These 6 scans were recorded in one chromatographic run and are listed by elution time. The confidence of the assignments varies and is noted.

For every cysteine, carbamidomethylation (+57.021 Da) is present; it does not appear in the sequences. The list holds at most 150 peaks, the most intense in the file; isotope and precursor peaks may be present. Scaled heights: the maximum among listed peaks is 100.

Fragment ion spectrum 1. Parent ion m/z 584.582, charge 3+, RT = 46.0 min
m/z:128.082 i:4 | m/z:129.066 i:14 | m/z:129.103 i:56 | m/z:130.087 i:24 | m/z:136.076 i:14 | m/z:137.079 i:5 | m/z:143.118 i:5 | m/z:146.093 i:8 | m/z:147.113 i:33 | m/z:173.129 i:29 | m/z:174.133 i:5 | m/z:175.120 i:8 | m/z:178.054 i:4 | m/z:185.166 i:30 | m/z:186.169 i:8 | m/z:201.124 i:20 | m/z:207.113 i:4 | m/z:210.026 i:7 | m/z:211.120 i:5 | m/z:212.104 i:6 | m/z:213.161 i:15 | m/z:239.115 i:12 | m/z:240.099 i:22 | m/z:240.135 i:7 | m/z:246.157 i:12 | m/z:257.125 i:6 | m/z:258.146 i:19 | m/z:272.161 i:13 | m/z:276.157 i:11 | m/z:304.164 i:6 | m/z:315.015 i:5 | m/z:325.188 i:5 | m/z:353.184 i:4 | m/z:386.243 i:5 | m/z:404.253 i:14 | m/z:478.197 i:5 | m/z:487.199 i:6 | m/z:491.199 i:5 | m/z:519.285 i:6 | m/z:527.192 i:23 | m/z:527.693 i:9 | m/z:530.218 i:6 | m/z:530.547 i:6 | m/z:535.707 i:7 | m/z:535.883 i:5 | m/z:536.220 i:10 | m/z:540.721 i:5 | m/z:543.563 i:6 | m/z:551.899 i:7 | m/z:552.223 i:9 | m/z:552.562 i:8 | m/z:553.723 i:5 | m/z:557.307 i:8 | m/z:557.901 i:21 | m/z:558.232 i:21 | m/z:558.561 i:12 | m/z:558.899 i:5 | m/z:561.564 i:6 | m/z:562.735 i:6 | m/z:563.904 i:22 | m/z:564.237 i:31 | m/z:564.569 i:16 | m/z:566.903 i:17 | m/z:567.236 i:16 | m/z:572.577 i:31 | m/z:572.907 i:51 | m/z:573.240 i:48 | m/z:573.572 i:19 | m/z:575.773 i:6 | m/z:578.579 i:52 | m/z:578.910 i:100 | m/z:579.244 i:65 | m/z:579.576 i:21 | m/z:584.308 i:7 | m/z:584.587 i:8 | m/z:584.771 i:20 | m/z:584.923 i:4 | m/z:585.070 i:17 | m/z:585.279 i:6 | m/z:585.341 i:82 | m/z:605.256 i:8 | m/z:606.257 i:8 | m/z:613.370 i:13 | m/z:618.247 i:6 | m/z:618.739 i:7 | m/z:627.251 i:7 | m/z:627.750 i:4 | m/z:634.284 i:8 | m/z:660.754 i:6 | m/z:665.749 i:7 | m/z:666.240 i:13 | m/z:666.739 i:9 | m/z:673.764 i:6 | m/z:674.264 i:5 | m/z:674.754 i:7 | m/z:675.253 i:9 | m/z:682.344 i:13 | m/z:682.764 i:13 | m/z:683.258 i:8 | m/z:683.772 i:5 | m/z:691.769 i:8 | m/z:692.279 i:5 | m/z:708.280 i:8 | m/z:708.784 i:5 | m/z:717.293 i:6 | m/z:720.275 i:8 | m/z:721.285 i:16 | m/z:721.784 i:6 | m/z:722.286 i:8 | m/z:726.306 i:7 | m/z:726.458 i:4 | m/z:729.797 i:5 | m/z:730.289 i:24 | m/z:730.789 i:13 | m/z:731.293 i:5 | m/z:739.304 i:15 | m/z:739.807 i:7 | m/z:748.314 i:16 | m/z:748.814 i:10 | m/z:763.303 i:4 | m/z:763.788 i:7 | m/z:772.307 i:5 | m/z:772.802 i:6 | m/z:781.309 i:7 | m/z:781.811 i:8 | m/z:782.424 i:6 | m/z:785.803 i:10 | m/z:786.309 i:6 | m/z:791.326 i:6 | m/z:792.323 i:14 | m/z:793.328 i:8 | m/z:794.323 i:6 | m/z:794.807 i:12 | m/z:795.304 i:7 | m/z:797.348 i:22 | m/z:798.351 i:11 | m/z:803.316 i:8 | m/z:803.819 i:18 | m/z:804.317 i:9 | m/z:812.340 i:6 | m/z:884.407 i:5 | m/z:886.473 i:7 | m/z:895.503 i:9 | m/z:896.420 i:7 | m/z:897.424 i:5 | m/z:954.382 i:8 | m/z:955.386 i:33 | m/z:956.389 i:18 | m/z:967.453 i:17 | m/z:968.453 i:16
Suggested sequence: QQIEETTSDYDKEK + a calcium ion in place of two protons (+37.947 Da) (site open) (highly likely)
Peak labels:
y1-18 129.10
y1-17 130.09
Y immonium 136.08
y1 147.11
b2-18 239.12
b2-17 240.10
b2 257.13
y2-18 258.15
y2 276.16
b3-17 353.18
y3-18 386.24
y3 404.25
y4 519.29
precursor-18^3 578.58
precursor-17^3 578.91
precursor-17^3 13C 579.24
precursor-17^3 13C2 579.58
precursor^3 584.59
precursor^3 13C 584.92
y10-18^2 618.25
y10-17^2 618.74
y10^2 627.25
y10^2 13C 627.75
b5 666.24
y5 682.34
y11-18^2 682.76
y11^2 691.77
b12-18^2 729.80
b12-17^2 730.29
b12-17^2 13C 730.79
b12-17^2 13C2 731.29
y12-18^2 739.30
y12-18^2 13C 739.81
y12^2 748.31
y12^2 13C 748.81
b13-17^2 794.81
b13-17^2 13C 795.30
b13^2 803.32
y13-17^2 803.82
y13-17^2 13C 804.32
y13^2 812.34
y7 884.41
b8 955.39
b8 13C 956.39
y8-18 967.45
y8-18 13C 968.45

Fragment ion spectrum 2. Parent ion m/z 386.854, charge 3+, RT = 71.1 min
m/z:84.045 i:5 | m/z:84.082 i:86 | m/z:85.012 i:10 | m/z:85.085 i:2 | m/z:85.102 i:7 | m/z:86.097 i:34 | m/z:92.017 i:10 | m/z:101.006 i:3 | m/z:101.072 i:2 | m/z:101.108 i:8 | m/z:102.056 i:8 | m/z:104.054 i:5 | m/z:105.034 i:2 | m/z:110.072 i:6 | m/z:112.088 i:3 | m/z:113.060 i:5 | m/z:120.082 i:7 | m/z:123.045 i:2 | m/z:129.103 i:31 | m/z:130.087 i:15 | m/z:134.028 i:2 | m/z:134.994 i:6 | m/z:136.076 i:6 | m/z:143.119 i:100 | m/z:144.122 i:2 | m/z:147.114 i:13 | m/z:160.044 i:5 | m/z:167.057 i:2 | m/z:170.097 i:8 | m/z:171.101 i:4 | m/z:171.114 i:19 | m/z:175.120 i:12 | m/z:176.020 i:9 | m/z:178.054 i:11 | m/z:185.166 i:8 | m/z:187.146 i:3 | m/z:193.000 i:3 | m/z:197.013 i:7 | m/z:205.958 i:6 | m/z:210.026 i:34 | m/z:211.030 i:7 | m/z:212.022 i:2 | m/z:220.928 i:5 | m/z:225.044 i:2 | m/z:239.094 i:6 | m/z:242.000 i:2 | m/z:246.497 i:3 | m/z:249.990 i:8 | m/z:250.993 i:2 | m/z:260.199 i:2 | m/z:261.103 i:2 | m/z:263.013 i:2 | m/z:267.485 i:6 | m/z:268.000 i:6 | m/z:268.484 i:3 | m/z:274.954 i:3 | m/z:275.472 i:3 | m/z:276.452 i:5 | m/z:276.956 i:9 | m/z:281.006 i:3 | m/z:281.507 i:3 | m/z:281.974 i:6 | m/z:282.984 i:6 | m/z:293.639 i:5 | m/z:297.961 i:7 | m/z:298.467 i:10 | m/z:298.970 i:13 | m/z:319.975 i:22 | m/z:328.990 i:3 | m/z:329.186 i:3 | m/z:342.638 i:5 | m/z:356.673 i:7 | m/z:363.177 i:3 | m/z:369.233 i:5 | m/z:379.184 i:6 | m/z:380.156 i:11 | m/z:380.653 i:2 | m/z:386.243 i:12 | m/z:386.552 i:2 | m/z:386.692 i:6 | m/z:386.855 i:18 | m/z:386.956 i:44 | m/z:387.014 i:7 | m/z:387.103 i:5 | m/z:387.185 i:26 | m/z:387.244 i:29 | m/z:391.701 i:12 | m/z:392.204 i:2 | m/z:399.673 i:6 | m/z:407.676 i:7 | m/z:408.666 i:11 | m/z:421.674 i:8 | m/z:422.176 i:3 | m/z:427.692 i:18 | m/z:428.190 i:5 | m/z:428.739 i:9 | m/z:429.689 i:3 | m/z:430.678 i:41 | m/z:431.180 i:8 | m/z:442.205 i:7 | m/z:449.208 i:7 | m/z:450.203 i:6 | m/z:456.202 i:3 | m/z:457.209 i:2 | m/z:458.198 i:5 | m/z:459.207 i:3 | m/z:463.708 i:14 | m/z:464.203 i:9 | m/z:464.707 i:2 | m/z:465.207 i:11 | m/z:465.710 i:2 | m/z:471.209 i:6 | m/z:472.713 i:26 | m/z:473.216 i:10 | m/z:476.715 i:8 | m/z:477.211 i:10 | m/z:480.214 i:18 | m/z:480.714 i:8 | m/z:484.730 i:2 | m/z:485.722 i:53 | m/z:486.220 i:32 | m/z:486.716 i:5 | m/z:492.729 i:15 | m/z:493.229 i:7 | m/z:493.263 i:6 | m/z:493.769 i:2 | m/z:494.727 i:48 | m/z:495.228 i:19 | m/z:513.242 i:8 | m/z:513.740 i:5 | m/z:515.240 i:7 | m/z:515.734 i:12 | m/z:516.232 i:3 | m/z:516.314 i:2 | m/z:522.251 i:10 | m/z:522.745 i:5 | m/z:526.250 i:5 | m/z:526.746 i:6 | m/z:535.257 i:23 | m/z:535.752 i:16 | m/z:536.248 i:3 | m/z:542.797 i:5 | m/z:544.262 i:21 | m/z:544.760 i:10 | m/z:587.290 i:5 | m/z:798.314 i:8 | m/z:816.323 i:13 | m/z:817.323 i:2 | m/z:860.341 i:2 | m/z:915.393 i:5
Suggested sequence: no peptide assigned

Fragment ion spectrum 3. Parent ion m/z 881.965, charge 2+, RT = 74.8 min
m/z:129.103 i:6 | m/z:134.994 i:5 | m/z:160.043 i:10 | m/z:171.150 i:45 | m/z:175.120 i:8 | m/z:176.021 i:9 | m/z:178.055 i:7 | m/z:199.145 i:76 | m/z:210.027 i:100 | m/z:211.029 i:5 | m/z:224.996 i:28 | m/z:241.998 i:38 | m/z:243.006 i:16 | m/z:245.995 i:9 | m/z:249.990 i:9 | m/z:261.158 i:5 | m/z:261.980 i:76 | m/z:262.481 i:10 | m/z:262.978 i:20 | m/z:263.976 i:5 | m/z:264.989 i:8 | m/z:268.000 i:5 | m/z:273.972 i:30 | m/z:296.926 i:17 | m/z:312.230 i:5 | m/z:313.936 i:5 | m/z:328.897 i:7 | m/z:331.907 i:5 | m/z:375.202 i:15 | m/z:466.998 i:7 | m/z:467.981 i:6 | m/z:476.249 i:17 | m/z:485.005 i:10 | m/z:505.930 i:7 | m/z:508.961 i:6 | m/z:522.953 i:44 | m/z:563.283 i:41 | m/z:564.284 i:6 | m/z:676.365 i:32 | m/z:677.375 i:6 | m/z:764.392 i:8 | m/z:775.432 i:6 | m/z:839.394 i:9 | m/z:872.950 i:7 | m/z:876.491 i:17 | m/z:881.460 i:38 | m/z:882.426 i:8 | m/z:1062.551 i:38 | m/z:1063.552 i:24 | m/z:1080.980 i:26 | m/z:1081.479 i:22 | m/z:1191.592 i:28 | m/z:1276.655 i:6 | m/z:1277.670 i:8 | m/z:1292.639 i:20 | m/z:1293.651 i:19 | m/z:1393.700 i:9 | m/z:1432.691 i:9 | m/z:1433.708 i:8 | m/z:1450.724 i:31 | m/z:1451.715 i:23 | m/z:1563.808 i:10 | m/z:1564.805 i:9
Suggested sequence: VVIGTTEGETVLSTNNK picked at isotope +1 (almost certain)
Formula: C74H128N20O29
Calculated monoisotopic mass: 1760.9156 Da
Explained intensity: 44%
Peak labels:
y1-18 129.10
a2 171.15
b2 199.15
y2 261.16
b3 312.23
y3 375.20
y4 476.25
y5 563.28
y5 13C 564.28
y6 676.37
y7 775.43
precursor-17^2 872.95
y8 876.49
y10 1062.55
y10 13C 1063.55
y11 1191.59
y12 1292.64
y12 13C 1293.65
y13 1393.70
y14-18 1432.69
y14 1450.72
y14 13C 1451.72
y15 1563.81
y15 13C 1564.81

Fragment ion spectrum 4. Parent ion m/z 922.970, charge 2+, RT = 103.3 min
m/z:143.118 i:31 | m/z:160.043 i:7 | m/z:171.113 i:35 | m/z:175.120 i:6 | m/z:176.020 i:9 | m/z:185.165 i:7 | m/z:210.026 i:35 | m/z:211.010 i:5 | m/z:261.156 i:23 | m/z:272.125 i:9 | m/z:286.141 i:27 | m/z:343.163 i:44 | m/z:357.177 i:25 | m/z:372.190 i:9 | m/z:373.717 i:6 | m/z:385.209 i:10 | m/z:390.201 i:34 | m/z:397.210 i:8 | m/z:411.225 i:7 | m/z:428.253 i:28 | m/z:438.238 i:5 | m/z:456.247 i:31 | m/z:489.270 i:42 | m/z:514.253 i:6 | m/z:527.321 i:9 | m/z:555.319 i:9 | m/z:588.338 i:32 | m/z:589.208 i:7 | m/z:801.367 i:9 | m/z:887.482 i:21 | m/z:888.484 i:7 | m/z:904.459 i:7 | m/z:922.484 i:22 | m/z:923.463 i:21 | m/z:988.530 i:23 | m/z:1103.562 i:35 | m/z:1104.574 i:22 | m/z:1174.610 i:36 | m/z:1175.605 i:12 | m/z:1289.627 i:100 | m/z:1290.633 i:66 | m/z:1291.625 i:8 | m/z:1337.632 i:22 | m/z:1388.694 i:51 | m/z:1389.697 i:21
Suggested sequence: AVGDLVDADTGEIVVEGGK picked at isotope +1 (almost certain)
Formula: C78H130N20O31
Calculated monoisotopic mass: 1842.9211 Da
Explained intensity: 78%
Peak labels:
a2 143.12
b2 171.11
y3 261.16
int(VGD) 272.13
int(GDL) 286.14
b4 343.16
y4-18 372.19
int(VGDL) 385.21
y4 390.20
a5 428.25
b5-18 438.24
b5 456.25
y5 489.27
a6 527.32
b6 555.32
y6 588.34
y9 887.48
y9 13C 888.48
y10 988.53
y11 1103.56
y11 13C 1104.57
y12 1174.61
y12 13C 1175.61
y13 1289.63
y13 13C 1290.63
y14 1388.69
y14 13C 1389.70

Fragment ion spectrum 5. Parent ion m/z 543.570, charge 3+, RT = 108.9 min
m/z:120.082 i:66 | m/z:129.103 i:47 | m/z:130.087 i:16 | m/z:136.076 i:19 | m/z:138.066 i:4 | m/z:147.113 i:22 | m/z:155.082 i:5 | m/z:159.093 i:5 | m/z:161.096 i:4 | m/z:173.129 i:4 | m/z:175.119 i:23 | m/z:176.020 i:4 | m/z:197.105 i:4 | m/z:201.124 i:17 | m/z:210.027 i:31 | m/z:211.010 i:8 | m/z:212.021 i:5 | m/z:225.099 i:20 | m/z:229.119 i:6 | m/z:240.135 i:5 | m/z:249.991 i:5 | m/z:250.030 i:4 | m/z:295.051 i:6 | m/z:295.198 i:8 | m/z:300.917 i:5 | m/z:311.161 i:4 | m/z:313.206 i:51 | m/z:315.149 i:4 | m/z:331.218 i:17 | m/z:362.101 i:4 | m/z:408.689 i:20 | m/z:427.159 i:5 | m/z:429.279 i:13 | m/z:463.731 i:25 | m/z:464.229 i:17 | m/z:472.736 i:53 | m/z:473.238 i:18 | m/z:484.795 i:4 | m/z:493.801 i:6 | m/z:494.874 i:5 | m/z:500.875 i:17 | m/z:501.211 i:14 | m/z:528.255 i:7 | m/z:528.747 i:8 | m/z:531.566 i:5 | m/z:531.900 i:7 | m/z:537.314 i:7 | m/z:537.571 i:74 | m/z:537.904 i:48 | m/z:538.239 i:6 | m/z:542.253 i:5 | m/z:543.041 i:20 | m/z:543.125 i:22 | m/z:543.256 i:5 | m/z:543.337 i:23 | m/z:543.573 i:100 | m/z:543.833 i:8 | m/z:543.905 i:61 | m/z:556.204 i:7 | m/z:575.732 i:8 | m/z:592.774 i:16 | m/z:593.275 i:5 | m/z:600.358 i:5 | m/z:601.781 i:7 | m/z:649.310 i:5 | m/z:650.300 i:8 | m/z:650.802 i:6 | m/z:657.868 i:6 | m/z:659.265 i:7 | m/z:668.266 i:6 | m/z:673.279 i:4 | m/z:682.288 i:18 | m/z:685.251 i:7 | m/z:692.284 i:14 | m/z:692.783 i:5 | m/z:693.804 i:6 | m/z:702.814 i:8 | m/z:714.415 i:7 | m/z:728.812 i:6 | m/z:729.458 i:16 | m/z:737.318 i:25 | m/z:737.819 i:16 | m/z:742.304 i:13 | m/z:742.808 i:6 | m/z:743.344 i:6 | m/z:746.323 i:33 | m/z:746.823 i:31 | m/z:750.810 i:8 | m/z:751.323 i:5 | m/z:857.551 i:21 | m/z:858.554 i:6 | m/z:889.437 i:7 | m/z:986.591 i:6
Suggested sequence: HSSDEEPLSMLAFK plus a calcium ion in place of two protons (+37.947 Da), site not determined (highly likely)
Peak labels:
F immonium 120.08
y1-18 129.10
y1-17 130.09
y1 147.11
a2 197.11
b2 225.10
b6^2 362.10
b4 427.16
y9-18^2 528.26
y9-17^2 528.75
precursor-18^3 537.57
precursor-18^3 13C 537.90
precursor-18^3 13C2 538.24
precursor^3 543.57
precursor^3 13C 543.91
b5 556.20
y10-18^2 592.77
y10-18^2 13C 593.28
y10^2 601.78
b12-18^2 659.27
b12^2 668.27
y12-18^2 693.80
y12^2 702.81
y13-18^2 737.32
y13-18^2 13C 737.82
y13^2 746.32
y13^2 13C 746.82

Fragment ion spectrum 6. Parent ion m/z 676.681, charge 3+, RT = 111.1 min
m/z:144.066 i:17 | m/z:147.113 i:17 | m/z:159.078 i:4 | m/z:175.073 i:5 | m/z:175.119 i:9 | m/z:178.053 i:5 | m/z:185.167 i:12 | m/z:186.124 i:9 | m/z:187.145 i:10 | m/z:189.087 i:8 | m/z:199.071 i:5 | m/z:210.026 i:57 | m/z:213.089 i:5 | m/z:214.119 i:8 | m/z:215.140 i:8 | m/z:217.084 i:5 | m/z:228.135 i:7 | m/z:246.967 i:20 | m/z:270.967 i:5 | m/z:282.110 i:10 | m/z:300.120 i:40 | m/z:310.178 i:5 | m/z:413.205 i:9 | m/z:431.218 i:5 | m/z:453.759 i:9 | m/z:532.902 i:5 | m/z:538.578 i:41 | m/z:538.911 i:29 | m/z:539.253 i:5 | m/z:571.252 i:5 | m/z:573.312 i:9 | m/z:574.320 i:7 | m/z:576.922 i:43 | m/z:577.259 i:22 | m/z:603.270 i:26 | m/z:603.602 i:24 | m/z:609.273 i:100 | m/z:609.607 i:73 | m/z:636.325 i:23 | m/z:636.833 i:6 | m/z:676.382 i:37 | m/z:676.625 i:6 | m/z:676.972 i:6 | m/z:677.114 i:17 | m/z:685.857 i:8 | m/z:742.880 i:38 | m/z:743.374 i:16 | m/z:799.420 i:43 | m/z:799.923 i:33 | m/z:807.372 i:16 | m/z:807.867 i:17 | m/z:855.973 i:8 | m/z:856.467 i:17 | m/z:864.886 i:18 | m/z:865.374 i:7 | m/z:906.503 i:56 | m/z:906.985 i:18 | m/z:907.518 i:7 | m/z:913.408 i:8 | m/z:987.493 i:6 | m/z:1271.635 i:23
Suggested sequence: DTTILNVSYDPTRELYK (about even); alternatively DTTLLNVSYDPTRELYK (about even)
The I/L forms fit the peaks equally well.
Peak labels for the first candidate:
y1 147.11
a2 189.09
b2-18 199.07
b2 217.08
b3-18 300.12
y2 310.18
b4-18 413.21
b4 431.22
y7^2 453.76
y10^2 636.33
y11^2 685.86
y12^2 742.88
y12^2 13C 743.37
y13^2 799.42
y13^2 13C 799.92
y14^2 855.97
y7 906.50
y10 1271.64

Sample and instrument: Protein digestion was performed with trypsin. Spectra from Q Exactive.